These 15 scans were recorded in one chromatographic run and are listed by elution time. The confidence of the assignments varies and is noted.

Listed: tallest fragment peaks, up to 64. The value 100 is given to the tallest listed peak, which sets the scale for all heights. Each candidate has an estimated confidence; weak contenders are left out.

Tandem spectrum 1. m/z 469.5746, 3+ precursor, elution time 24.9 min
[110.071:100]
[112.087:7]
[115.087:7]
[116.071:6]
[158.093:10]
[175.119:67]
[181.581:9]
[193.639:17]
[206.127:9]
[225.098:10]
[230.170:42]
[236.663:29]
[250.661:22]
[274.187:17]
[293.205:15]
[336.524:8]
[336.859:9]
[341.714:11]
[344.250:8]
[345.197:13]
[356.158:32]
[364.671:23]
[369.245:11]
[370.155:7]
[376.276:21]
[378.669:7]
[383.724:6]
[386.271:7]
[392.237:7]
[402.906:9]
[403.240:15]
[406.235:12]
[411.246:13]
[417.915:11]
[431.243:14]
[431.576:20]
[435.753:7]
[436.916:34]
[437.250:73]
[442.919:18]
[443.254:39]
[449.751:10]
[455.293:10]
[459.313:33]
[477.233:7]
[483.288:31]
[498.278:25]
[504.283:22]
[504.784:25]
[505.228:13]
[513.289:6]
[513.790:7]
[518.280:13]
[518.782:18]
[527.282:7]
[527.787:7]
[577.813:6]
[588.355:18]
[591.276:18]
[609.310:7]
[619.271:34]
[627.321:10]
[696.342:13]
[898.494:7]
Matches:
#1 (+229.16)-RNLS(+79.97)ESHVR, confident, 99%
Order taken from the database: L3-S4
Interpreted peaks: 110.071: imm(H), 175.119: y1, 230.170: cleaved tag, 436.916: precursor-H3PO4^3+, 483.288: b2-NH3, 498.278: y4, 250.661: b2^2+, 193.639: b1^2+, 274.187: y2, 518.280: b7-H3PO4^2+, 696.342: y6-H3PO4, 411.246: y3, 406.235: b5-H3PO4^2+, 341.714: b4-H3PO4^2+, 627.321: y5, 158.093: y1-NH3, 449.751: b6-H3PO4^2+, 206.127: y3^2+, 112.087: imm(R-NH3), 898.494: b6-H3PO4, 609.310: y5-H2O, 386.271: b1

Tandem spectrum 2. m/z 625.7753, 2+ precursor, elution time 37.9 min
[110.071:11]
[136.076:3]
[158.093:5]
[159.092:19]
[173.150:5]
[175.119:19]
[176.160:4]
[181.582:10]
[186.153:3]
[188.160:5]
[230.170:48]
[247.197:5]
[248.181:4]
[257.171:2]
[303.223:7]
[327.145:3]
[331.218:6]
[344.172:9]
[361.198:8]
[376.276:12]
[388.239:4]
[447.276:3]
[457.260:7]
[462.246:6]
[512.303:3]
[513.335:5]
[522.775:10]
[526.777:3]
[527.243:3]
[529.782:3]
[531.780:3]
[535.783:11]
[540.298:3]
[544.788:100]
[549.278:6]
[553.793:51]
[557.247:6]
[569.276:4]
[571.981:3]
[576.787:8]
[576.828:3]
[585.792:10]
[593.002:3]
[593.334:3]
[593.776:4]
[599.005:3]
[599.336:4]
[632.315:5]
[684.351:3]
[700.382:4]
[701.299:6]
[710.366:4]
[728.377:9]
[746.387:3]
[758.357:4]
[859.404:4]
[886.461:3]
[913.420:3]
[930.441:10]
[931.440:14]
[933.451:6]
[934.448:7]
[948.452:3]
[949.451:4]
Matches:
#1 (+229.16)-TGS(+79.97)M(+15.99)STWR, confident, 98%
Order taken from the database: S3-M4
Interpreted peaks: 230.170: cleaved tag, 159.092: imm(W), 175.119: y1, 344.172: y2-NH3, 576.787: precursor-H3PO4^2+, 361.198: y2, 457.260: b3-H3PO4, 303.223: a1, 462.246: y3, 549.278: y4, 331.218: b1, 158.093: y1-NH3, 632.315: y5-CH4SO, 593.776: precursor-CH4SO^2+, 388.239: b2, 527.243: a3

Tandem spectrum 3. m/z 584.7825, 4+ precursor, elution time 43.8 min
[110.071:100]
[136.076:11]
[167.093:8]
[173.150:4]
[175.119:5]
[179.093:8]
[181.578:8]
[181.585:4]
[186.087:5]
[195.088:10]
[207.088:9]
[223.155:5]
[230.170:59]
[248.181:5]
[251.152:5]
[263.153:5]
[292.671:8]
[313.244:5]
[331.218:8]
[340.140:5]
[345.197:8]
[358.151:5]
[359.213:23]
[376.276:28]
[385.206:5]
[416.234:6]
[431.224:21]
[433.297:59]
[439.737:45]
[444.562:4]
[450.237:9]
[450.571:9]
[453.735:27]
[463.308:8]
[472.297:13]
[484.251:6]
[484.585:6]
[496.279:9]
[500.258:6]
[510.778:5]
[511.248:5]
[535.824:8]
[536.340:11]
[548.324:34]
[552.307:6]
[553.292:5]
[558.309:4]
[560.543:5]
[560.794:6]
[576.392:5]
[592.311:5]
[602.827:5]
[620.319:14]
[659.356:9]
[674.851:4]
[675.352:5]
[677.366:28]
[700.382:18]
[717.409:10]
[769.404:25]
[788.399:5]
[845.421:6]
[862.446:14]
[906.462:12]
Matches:
#1 (+229.16)-EINNS(+79.97)HIYGHGQEDGK(+229.16), confident, 99%
Order taken from the database: S5-G9, G11-Q12
Interpreted peaks: 110.071: imm(H), 433.297: y2, 230.170: cleaved tag, 548.324: y3, 677.366: y4, 376.276: y1, 453.735: b6-H3PO4^2+, 769.404: b5-H3PO4, 359.213: b1, 700.382: b4, 862.446: y6, 620.319: b9-H3PO4^2+, 472.297: b2, 906.462: b6-H3PO4, 136.076: imm(Y), 195.088: internal GH, 659.356: y4-H2O, 331.218: a1, 167.093: internal GH-CO, 500.258: y7^2+, 845.421: y6-NH3, 358.151: internal YGH, 186.087: internal GQ, 251.152: internal HI, 788.399: y5-NH3, 223.155: internal HI-CO

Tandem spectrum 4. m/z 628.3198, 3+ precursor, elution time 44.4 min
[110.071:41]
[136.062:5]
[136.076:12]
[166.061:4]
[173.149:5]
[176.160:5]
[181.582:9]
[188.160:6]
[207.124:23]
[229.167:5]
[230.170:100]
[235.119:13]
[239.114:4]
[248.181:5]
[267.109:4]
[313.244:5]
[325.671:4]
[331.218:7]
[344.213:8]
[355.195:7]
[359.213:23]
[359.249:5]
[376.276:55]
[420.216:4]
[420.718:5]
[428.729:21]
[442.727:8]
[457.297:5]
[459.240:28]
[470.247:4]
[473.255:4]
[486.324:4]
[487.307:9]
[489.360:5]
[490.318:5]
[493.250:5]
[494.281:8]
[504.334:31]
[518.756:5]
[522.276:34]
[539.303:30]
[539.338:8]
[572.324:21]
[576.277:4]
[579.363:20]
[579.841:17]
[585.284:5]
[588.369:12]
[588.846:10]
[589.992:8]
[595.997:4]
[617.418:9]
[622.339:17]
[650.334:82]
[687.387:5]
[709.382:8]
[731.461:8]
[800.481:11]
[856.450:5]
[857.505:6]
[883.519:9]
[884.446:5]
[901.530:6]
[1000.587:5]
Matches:
#1 (+229.16)-EYQPHTS(+79.97)NIQK(+229.16), probable, 95%
Order taken from the database: P4-H5
Interpreted peaks: 230.170: cleaved tag, 650.334: b3, 376.276: y1, 110.071: imm(H), 522.276: b2, 504.334: y2, 359.213: b1, 207.124: internal PH-CO, 622.339: a3, 235.119: internal PH, 136.076: imm(Y), 800.481: y5-H3PO4, 487.307: y2-NH3, 617.418: y3, 442.727: b5^2+, 731.461: y4, 494.281: a2, 331.218: a1, 901.530: y6-H3PO4, 884.446: b5, 359.249: y1-NH3, 856.450: a5, 493.250: b6^2+, 486.324: y2-H2O, 239.114: internal HT

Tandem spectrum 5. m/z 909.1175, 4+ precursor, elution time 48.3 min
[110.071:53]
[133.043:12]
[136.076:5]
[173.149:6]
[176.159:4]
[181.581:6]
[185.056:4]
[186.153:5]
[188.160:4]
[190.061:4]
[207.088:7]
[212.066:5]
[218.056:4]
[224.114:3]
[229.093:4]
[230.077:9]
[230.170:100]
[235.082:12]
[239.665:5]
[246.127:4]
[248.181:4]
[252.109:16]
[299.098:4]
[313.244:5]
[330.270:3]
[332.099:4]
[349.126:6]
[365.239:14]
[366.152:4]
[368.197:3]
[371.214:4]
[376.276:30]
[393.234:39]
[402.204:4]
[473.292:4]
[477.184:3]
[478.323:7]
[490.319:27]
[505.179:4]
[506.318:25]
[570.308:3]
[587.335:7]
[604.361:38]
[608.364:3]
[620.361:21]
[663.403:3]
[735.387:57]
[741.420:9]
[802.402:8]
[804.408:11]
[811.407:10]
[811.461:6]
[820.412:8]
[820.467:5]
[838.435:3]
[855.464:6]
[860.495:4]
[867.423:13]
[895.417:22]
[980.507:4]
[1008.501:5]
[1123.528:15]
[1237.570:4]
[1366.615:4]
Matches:
#1 (+229.16)-YINDC(+57.02)IDNEC(+57.02)SDNHNNEC(+57.02)S(+79.97)DNHNNK(+229.16), possible, 50%
#2 (+229.16)-YINDC(+57.02)IDNEC(+57.02)S(+79.97)DNHNNEC(+57.02)SDNHNNK(+229.16), possible, 45%
The fragments leave the site open.
Interpreted peaks, taking the likeliest candidate: 230.170: cleaved tag, 735.387: b4, 110.071: imm(H), 393.234: b1, 604.361: y3, 376.276: y1, 490.319: y2, 506.318: b2, 895.417: b5, 620.361: b3, 252.109: internal NH, 1123.528: b7, 365.239: a1, 867.423: a5, 133.043: imm(C(cam)), 230.077: internal ND, 741.420: y4, 587.335: y3-NH3, 478.323: a2, 855.464: y5, 1008.501: b6, 136.076: imm(Y), 473.292: y2-NH3, 1237.570: b8, 371.214: y4^2+, 980.507: a6, 229.093: internal NN, 1366.615: b9, 366.152: internal NHN, 224.114: internal NH-CO, 838.435: y5-NH3

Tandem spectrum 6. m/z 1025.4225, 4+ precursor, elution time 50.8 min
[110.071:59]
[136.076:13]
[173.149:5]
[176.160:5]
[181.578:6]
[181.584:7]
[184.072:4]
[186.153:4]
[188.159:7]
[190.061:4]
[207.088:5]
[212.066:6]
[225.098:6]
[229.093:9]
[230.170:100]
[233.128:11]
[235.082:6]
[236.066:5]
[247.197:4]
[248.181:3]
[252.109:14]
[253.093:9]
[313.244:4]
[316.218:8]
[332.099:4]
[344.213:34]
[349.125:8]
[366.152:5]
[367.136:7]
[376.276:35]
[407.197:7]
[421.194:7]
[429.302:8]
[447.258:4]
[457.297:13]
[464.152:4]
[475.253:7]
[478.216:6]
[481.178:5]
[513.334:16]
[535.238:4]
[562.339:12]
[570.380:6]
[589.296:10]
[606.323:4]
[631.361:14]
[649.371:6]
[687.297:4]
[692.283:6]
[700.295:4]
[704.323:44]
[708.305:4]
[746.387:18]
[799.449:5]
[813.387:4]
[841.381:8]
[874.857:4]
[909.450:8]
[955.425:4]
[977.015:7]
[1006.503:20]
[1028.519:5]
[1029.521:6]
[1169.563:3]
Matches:
#1 (+229.16)-NMNDHNNTNDHNNINDHNNNMDYPYDS(+79.97)GEK(+229.16), confident, 99%
Order taken from the database: T8-D10, H11-S27, G28-E29
Interpreted peaks: 230.170: cleaved tag, 110.071: imm(H), 704.323: b4, 376.276: y1, 344.213: b1, 1006.503: y7-H3PO4, 746.387: y5-H3PO4, 252.109: internal HN, 631.361: y4-H3PO4, 136.076: imm(Y), 562.339: y3, 589.296: b3, 229.093: internal NN, 253.093: internal DH, 841.381: b5, 909.450: y6-H3PO4, 316.218: a1, 475.253: b2, 421.194: b5^2+, 367.136: internal NDH, 478.216: b6^2+, 225.098: internal DH-CO, 366.152: internal HNN, 481.178: internal NDHN, 813.387: a5, 535.238: b7^2+, 955.425: b6, 700.295: b10^2+, 687.297: b4-NH3, 447.258: a2, 1169.563: y8-H3PO4

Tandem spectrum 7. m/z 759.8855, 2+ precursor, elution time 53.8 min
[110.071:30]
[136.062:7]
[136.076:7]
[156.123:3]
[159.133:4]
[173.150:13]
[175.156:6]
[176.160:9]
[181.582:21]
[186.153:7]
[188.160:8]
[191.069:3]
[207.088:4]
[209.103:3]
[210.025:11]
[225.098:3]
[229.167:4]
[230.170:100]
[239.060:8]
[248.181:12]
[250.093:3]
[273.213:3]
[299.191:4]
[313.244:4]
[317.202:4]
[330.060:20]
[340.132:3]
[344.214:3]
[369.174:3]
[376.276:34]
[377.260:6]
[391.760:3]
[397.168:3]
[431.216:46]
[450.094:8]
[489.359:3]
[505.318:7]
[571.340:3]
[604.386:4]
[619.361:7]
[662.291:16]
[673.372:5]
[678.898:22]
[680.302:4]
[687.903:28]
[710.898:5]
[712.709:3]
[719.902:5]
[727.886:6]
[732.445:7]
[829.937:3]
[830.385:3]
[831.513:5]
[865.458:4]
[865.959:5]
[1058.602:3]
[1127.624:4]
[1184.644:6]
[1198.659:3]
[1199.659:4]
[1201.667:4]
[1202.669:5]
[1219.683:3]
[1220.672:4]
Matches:
#1 (+229.16)-SGS(+79.97)M(+15.99)VLNEK(+229.16), possible, 50%
#2 (+229.16)-S(+79.97)GSM(+15.99)VLNEK(+229.16), possible, 40%
The fragments leave the site open.
Interpreted peaks, taking the likeliest candidate: 230.170: cleaved tag, 376.276: y1, 619.361: y3, 505.318: y2, 732.445: y4, 727.886: precursor-CH4SO^2+, 710.898: precursor-H3PO4^2+, 831.513: y5, 317.202: b1

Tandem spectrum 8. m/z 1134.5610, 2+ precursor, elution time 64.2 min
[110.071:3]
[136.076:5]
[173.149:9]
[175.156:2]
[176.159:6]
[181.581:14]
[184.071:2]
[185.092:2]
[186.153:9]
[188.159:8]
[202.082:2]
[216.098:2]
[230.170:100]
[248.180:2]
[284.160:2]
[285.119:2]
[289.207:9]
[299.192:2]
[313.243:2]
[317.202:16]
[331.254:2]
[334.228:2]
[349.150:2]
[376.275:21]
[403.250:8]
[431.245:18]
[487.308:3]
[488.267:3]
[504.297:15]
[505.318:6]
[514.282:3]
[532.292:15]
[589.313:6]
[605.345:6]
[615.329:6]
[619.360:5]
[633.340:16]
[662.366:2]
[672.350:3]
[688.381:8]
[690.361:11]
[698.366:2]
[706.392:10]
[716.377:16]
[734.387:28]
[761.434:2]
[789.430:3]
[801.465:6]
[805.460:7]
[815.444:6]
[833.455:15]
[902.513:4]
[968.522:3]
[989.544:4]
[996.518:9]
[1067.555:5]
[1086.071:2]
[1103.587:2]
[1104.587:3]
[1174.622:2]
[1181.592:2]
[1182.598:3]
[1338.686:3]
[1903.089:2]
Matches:
#1 (+229.16)-SNTTTVYANSTLS(+79.97)NEK(+229.16), possible, 60%
#2 (+229.16)-SNTTTVYANST(+79.97)LSNEK(+229.16), unlikely, 35%
The fragments leave the site open.
Interpreted peaks, taking the likeliest candidate: 230.170: cleaved tag, 734.387: b5, 376.275: y1, 431.245: b2, 633.340: b4, 317.202: b1, 716.377: b5-H2O, 532.292: b3, 833.455: b6, 504.297: a3, 706.392: a5, 289.207: a1, 996.518: b7, 688.381: y4-H3PO4, 403.250: a2, 805.460: a6, 801.465: y5-H3PO4, 605.345: a4, 505.318: y2, 815.444: b6-H2O, 615.329: b4-H2O, 136.076: imm(Y), 1067.555: b8, 619.360: y3, 902.513: y6-H3PO4, 989.544: y7-H3PO4, 514.282: b3-H2O, 487.308: y2-H2O, 968.522: a7, 1174.622: y9-H3PO4, 1103.587: y8-H3PO4, 216.098: internal NT, 202.082: internal NS, 349.150: internal YAN, 1181.592: b9, 184.071: internal NS-H2O

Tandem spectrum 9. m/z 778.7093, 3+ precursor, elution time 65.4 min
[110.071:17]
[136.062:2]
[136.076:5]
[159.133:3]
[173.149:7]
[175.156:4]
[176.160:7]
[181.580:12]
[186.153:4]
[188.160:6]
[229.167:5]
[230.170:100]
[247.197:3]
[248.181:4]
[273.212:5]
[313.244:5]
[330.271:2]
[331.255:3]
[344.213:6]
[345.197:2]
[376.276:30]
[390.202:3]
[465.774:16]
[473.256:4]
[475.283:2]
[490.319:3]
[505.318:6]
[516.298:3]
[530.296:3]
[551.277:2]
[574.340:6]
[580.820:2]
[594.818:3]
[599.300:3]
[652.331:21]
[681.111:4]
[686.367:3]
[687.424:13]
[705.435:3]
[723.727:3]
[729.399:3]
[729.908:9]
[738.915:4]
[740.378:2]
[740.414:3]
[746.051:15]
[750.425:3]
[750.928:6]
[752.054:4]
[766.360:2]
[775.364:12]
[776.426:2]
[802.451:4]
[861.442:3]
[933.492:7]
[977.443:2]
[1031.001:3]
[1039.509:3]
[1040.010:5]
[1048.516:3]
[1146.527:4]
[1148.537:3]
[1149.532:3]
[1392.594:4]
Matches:
#1 (+229.16)-NNK(+229.16)DEEDMDLS(+79.97)EK(+229.16), confident, 99%
Order taken from the database: N2-D4, M8-D9, L10-S11
Interpreted peaks: 230.170: cleaved tag, 376.276: y1, 652.331: b7^2+, 465.774: b4^2+, 746.051: precursor-H3PO4^3+, 687.424: y4-H3PO4, 775.364: b9^2+, 933.492: y6-H3PO4, 505.318: y2, 344.213: b1, 574.340: y3-H3PO4, 802.451: y5-H3PO4, 1048.516: y7-H3PO4, 594.818: b6^2+, 530.296: b5^2+, 766.360: b9-H2O^2+

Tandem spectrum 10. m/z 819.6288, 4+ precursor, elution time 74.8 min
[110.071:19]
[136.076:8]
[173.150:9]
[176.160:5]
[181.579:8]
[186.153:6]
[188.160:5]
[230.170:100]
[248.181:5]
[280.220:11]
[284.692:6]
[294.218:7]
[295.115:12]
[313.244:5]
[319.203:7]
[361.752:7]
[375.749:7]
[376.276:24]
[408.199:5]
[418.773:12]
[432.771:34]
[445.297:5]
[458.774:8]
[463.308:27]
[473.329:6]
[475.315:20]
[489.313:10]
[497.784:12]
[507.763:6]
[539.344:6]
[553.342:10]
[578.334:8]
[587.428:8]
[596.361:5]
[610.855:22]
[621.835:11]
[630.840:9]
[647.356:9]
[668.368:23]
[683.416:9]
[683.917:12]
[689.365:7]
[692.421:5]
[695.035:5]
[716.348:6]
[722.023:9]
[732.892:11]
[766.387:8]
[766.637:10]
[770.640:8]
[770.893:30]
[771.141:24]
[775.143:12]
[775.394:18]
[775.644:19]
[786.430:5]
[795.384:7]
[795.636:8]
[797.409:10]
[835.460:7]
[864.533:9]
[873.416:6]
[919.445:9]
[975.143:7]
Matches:
#1 (+229.16)-K(+229.16)YNIQDDEEEDNET(+79.97)IRS(+79.97)DSK(+229.16), confident, 99%
Order taken from the database: E10-D11, N12-T14, I15-S17
Interpreted peaks: 230.170: cleaved tag, 432.771: b3^2+, 463.308: y2, 376.276: y1, 668.368: b7^2+, 610.855: b6^2+, 732.892: b8^2+, 797.409: b9^2+, 489.313: b4^2+, 553.342: b5^2+, 647.356: y4-H3PO4, 919.445: b11^2+, 864.533: b3, 578.334: y3, 458.774: y6-H3PO4^2+, 136.076: imm(Y), 587.428: b1, 294.218: b1^2+, 375.749: b2^2+, 507.763: y6^2+, 445.297: y2-H2O

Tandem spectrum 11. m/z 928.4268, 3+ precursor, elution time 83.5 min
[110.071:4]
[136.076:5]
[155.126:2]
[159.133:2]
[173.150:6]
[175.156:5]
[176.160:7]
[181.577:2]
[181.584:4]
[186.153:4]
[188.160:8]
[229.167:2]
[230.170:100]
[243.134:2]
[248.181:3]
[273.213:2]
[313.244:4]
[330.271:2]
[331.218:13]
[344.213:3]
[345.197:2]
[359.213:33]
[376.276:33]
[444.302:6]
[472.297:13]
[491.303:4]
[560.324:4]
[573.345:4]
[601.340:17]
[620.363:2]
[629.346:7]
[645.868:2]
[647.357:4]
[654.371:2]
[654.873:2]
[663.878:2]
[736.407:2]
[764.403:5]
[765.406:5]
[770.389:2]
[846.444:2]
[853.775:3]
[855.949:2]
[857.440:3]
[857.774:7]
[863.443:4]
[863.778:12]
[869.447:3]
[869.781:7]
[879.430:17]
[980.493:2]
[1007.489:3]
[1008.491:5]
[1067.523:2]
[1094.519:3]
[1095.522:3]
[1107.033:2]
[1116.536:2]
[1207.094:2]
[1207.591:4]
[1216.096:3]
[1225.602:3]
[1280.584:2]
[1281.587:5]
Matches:
#1 (+229.16)-EIEYDQSADSFS(+79.97)K(+229.16)SS(+79.97)DK(+229.16), possible, 40%
#2 (+229.16)-EIEYDQSADS(+79.97)FSK(+229.16)SS(+79.97)DK(+229.16), unlikely, 30%
#3 (+229.16)-EIEYDQSADSFS(+79.97)K(+229.16)S(+79.97)SDK(+229.16), unlikely, 10%
#4 (+229.16)-EIEYDQSADS(+79.97)FSK(+229.16)S(+79.97)SDK(+229.16), unlikely, 10%
The fragments leave the site open.
Interpreted peaks, taking the likeliest candidate: 230.170: cleaved tag, 359.213: b1, 376.276: y1, 879.430: b5, 601.340: b3, 331.218: a1, 472.297: b2, 444.302: a2, 136.076: imm(Y), 764.403: b4, 573.345: a3, 647.357: y4-H3PO4, 491.303: y2, 560.324: y3-H3PO4, 1007.489: b6, 1095.522: b7 13C, 1094.519: b7, 736.407: a4, 1280.584: b9

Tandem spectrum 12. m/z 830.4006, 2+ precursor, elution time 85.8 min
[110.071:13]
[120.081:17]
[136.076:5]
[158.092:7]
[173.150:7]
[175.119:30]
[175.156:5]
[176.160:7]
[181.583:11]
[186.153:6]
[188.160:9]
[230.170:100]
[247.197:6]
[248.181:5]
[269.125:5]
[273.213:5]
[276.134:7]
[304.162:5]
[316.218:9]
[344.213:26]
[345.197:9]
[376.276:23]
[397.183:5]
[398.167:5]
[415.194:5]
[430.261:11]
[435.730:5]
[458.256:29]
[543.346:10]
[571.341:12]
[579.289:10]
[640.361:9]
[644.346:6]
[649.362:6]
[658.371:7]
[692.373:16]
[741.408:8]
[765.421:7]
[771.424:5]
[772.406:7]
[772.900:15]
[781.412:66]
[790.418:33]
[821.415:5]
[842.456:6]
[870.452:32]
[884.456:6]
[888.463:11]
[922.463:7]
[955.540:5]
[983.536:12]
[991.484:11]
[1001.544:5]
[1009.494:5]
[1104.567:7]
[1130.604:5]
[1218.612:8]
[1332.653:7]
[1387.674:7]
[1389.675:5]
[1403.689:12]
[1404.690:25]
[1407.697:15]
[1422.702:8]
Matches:
#1 (+229.16)-NNIS(+79.97)TEIFQER, likely, 70%
#2 (+229.16)-NNIST(+79.97)EIFQER, unlikely, 25%
The fragments leave the site open.
Interpreted peaks, taking the likeliest candidate: 230.170: cleaved tag, 781.412: precursor-H3PO4^2+, 870.452: b6-H3PO4, 175.119: y1, 458.256: b2, 344.213: b1, 120.081: imm(F), 692.373: y5, 571.341: b3, 983.536: b7-H3PO4, 991.484: y8-H3PO4, 430.261: a2, 543.346: a3, 579.289: y4, 640.361: b4-H3PO4, 316.218: a1, 1218.612: y10-H3PO4, 741.408: b5-H3PO4, 1104.567: y9-H3PO4, 922.463: y7, 276.134: internal FQ, 158.092: y1-NH3, 304.162: y2, 1130.604: b8-H3PO4, 821.415: y6, 415.194: y3-NH3

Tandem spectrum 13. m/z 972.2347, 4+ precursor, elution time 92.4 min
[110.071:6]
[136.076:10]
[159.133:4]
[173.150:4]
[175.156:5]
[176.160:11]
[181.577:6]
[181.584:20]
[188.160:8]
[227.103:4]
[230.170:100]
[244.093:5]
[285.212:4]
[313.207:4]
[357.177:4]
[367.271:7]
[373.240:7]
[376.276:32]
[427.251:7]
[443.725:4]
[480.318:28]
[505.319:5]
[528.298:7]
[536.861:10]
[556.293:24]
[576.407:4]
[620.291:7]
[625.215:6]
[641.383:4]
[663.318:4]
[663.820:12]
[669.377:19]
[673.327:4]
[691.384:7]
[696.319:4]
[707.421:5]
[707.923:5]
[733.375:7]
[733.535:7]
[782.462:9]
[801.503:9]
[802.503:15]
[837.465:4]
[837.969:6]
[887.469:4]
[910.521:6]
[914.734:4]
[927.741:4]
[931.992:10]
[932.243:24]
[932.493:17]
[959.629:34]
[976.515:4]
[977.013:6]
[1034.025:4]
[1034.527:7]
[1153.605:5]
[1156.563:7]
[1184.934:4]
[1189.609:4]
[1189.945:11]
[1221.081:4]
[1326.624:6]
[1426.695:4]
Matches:
#1 (+229.16)-M(+15.99)NEIIQNEYK(+229.16)YDDEDEET(+79.97)IPEK(+229.16)K(+229.16), likely, 75%
#2 (+229.16)-M(+15.99)NEIIQNEY(+79.97)K(+229.16)YDDEDEETIPEK(+229.16)K(+229.16), unlikely, 10%
#3 (+229.16)-M(+15.99)NEIIQNEYK(+229.16)Y(+79.97)DDEDEETIPEK(+229.16)K(+229.16), unlikely, 5%
The fragments leave the site open.
Interpreted peaks, taking the likeliest candidate: 230.170: cleaved tag, 959.629: y4, 376.276: y1, 480.318: y4^2+, 556.293: b3-CH4SO, 669.377: b4-CH4SO, 536.861: y5^2+, 136.076: imm(Y), 782.462: b5-CH4SO, 367.271: y2^2+, 733.535: y2, 733.375: b4, 620.291: b3, 427.251: b2-CH4SO, 910.521: b6-CH4SO, 707.923: y8-H3PO4^2+ 13C, 707.421: y8-H3PO4^2+, 1153.605: b8-CH4SO, 357.177: internal NEI

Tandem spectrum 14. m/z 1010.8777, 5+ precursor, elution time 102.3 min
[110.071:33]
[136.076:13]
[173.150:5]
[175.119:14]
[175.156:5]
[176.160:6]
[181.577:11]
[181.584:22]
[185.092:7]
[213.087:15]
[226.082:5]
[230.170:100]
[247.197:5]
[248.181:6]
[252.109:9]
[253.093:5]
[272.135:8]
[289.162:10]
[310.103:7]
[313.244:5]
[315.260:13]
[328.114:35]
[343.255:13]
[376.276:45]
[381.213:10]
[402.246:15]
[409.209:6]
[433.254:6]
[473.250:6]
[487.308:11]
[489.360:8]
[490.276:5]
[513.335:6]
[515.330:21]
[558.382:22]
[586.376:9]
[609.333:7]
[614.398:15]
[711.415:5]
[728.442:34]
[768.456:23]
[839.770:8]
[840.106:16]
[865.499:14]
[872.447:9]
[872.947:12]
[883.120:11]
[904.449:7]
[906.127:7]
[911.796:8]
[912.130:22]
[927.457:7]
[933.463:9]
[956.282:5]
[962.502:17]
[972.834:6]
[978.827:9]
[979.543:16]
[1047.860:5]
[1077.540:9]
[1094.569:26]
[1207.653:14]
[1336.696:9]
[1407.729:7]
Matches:
#1 (+229.16)-IGSVM(+15.99)S(+79.97)EIYNRNTDVDK(+229.16)SDES(+79.97)PLSEQNAEIDNHNVLINR, possible, 45%
#2 (+229.16)-IGSVM(+15.99)S(+79.97)EIYNRNTDVDK(+229.16)S(+79.97)DESPLSEQNAEIDNHNVLINR, unlikely, 15%
#3 (+229.16)-IGSVM(+15.99)SEIYNRNT(+79.97)DVDK(+229.16)SDES(+79.97)PLSEQNAEIDNHNVLINR, unlikely, 10%
#4 another sequence or form, unlikely, 30%
The fragments leave the site open.
Interpreted peaks, taking the likeliest candidate: 230.170: cleaved tag, 728.442: y6, 110.071: imm(H), 1094.569: y9, 558.382: a4, 515.330: y4, 979.543: y8, 614.398: y5, 402.246: y3, 175.119: y1, 865.499: y7, 1207.653: y10, 315.260: a1, 343.255: b1, 136.076: imm(Y), 487.308: b3, 289.162: y2, 586.376: b4, 252.109: internal NH, 1336.696: y11, 1077.540: y9-NH3, 933.463: y16^2+, 272.135: y2-NH3, 904.449: b14-H3PO4^2+, 1407.729: y12, 433.254: y7^2+, 490.276: y8^2+, 711.415: y6-NH3

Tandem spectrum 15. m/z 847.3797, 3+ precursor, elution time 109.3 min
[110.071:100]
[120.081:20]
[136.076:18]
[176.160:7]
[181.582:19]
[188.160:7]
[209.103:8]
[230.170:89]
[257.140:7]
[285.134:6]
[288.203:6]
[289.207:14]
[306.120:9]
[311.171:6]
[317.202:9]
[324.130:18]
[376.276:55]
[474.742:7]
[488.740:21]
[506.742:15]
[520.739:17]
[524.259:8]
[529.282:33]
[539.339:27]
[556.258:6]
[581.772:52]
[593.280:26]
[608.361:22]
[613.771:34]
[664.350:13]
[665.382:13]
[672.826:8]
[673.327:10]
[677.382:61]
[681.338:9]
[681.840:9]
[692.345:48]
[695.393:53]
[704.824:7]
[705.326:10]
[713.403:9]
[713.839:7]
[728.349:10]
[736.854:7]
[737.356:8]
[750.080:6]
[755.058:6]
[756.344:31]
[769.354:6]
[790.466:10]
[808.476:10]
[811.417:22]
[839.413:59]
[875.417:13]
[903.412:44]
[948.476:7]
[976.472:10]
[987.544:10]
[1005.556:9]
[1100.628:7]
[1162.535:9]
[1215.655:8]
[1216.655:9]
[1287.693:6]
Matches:
#1 (+229.16)-SM(+15.99)EYFHADIS(+79.97)QISS(+79.97)YK(+229.16), probable, 90%
#2 (+229.16)-SM(+15.99)EYFHADIS(+79.97)QIS(+79.97)SYK(+229.16), unlikely, 5%
The fragments leave the site open.
Order taken from the database: M2-E3, I9-S14
Interpreted peaks, taking the likeliest candidate: 110.071: imm(H), 230.170: cleaved tag, 839.413: b5-CH4SO, 376.276: y1, 695.393: y4-H3PO4, 692.345: b4-CH4SO, 903.412: b5, 613.771: b8^2+, 529.282: b3-CH4SO, 756.344: b4, 539.339: y2, 593.280: b3, 608.361: y3-H3PO4, 120.081: imm(F), 324.130: internal HAD, 136.076: imm(Y), 520.739: b6^2+, 289.207: a1, 875.417: a5, 808.476: y5-H3PO4, 976.472: b6-CH4SO, 705.326: b10-H3PO4^2+ 13C, 728.349: a4, 317.202: b1, 1162.535: b8-CH4SO, 209.103: internal HA, 257.140: internal FH-CO, 704.824: b10-H3PO4^2+, 285.134: internal FH, 556.258: b7^2+

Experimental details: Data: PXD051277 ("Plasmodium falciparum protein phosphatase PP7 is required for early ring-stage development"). Biological source: Plasmodium falciparum 3D7. Sample details: strain: 3D7 DiCre PP7-HA:loxP; material: schizonts (saponin-lysed parasite pellet); medium: RPMI 1640 with Albumax II in human erythrocytes; extract: SMOAC phosphopeptide enrichment, basic reversed-phase fractionation; tmt channels: vehicle (DMSO) vs rapamycin-induced PP7 disruption, 5 each; fraction: fraction 4. Protease for the digest: trypsin. Spectra were acquired by HCD fragmentation; the instrument was Orbitrap Eclipse.